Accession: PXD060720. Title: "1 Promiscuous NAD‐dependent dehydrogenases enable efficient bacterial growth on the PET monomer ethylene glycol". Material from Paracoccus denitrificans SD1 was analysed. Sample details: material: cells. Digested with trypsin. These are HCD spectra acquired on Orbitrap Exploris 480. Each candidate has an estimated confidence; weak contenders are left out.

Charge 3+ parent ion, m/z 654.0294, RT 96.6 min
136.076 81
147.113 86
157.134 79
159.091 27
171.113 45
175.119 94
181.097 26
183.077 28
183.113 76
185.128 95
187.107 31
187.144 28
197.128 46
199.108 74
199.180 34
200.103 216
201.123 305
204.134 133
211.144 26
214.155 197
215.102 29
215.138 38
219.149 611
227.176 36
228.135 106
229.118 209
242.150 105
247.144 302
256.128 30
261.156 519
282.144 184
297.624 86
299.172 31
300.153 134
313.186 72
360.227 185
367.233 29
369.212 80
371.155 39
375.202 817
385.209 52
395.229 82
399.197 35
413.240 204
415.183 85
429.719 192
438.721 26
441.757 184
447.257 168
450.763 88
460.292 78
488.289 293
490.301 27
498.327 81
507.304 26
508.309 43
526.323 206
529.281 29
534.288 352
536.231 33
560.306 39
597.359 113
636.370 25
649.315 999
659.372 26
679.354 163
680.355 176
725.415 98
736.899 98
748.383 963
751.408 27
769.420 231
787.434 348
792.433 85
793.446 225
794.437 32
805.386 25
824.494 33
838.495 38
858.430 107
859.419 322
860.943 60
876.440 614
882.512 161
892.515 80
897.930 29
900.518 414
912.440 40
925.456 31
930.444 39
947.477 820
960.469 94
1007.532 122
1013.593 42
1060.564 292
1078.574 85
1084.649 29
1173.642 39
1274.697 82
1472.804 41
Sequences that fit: {"FVQIPTTLLAQVDSSVGGK": 0.99}
Modified residues: none; Elemental formula: C88H146N22O28; Precursor error: -0.7 ppm; Intensity explained: 77%; Backbone bonds with an ion: 16 of 18; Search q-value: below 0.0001; From protein: 3-dehydroquinate synthase (aroB, A1B1J4); Location: 127-145
Assigned peaks:
147.11	y1
204.13	y2
261.16	y3
360.23	y4
447.26	y5
534.29	y6
649.32	y7
748.38	y8
876.44	y9
438.72	y9^2+
947.48	y10
1060.56	y11
1173.64	y12
1274.70	y13
1472.80	y15
736.90	y15^2+
793.45	y16^2+
247.14	b2
375.20	b3
488.29	b4
787.43	b7
900.52	b8
1013.59	b9
1084.65	b10
187.11	y2-NH3
858.43	y9-H2O
859.42	y9-NH3
429.72	y9-H2O^2+
930.44	y10-NH3
769.42	b7-H2O
882.51	b8-H2O
219.15	a2
460.29	a4
157.13	int(LA-CO)
171.11	int(PT-CO)
181.10	int(PT-H2O)
185.13	int(LA)
187.14	int(TL-CO)
197.13	int(TL-H2O)
199.11	int(PT)
199.18	int(LL-CO)
200.10	int(AQ)
211.14	int(IP)
214.16	int(QI-CO)
215.10	int(VD)
215.14	int(TL)
227.18	int(LL)
228.14	int(VQ)
242.15	int(QI)
299.17	int(AQV)
313.19	int(LAQ)
413.24	int(IPTT)
526.32	int(PTTLL)
597.36	int(PTTLLA)
Another precursor seems to contribute: DLADVLGNFVSR (2+), giving y1 175.12, b2 229.12, b3 300.15, b4 415.18, y6 679.35, y7 792.43